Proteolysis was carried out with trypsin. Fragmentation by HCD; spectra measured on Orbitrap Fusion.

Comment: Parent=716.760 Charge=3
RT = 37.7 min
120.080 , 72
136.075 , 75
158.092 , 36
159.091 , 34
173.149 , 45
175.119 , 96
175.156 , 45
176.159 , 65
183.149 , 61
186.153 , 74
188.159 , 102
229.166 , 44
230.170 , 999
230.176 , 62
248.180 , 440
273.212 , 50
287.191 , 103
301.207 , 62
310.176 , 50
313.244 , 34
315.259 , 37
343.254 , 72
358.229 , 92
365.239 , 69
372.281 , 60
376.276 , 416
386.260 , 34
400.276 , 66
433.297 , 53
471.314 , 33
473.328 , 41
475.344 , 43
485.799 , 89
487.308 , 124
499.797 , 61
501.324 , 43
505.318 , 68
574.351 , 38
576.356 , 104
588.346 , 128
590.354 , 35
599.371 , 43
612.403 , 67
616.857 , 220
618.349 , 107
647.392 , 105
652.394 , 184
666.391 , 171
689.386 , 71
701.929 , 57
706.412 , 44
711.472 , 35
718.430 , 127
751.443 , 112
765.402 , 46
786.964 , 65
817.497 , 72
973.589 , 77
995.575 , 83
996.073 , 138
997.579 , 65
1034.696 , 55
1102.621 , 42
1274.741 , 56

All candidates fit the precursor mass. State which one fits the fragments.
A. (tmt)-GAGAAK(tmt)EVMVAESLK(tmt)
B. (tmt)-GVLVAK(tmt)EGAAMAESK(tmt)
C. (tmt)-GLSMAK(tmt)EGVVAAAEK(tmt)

Choose C, (tmt)-GLSMAK(tmt)EGVVAAAEK(tmt).

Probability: 99%
Peak assignments: {"tag ion": 230.170, "y1": 376.276, "b8 2+": 616.857, "b9 2+": 666.391, "b7 2+": 588.346, "y5": 718.430, "b3": 487.308, "b11 2+": 751.443, "b4": 618.349, "y4": 647.392, "y3": 576.356, "b1": 287.191, "y8": 973.589, "y6": 817.497, "b5": 689.386, "y2": 505.318, "b2": 400.276, "b12 2+": 786.964, "a2": 372.281, "y9": 1102.621, "a4": 590.354}